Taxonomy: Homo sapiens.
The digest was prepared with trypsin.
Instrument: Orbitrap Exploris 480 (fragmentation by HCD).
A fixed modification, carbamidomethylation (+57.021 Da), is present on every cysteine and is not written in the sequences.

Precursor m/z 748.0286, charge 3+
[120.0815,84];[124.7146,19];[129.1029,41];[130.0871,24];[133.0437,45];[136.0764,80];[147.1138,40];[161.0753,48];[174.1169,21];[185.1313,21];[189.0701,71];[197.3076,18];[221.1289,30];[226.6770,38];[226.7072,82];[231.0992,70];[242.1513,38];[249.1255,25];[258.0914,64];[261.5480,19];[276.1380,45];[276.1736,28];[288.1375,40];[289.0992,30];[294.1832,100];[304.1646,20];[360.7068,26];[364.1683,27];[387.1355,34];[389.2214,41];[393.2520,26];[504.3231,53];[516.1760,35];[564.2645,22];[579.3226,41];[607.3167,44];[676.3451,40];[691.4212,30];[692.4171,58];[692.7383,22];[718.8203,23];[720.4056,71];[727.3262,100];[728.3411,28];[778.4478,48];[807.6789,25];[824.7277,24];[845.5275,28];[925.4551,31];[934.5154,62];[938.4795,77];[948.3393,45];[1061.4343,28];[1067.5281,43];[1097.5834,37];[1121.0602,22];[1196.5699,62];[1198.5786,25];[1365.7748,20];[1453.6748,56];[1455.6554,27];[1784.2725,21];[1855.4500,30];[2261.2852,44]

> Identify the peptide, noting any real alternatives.
GMVFGALLPCEECSGQLVFK
Confidence: confident, 99%

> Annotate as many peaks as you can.
120.0815 is F immonium; 129.1029 is y_1-H2O; 130.0871 is y_1-NH3; 133.0437 is C(cam) immonium; 147.1138 is y_1; 161.0753 is a_2; 189.0701 is b_2; 242.1513 is int. GAL; 276.1380 is int. FGA; 276.1736 is y_2-H2O; 288.1375 is b_3; 294.1832 is y_2; 304.1646 is int. VFG; 387.1355 is int. PCE; 389.2214 is int. FGAL; 393.2520 is y_3; 516.1760 is int. PCEE; 676.3451 is b_7; 691.4212 is y_6; 718.8203 is y_12-NH3^2+; 727.3262 is y_12^2+; 778.4478 is y_7; 938.4795 is y_8; 1067.5281 is y_9; 1196.5699 is y_10; 1453.6748 is y_12

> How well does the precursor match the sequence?
The calculated m/z comes out at 748.0283, for an error of +0.3 ppm.